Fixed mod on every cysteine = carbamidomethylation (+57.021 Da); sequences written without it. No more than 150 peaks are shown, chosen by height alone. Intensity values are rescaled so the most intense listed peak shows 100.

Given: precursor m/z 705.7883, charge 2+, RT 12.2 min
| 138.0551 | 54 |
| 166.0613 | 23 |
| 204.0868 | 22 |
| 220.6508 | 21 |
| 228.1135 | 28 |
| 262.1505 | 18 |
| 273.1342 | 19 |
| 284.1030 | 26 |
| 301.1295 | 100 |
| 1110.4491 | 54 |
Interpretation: unknown
Observed mass: 1409.562 Da

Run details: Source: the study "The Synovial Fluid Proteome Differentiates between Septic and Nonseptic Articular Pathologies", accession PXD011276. Species of origin: Equus caballus. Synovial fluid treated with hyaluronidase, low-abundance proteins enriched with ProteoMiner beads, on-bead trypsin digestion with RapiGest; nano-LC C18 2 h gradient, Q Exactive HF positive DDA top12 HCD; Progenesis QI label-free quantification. Sample conditions: material: synovial fluid; health: healthy; collection: post mortem, abattoir; extract: ProteoMiner low-abundance protein enrichment, on-bead tryptic digest. Cleaved with trypsin.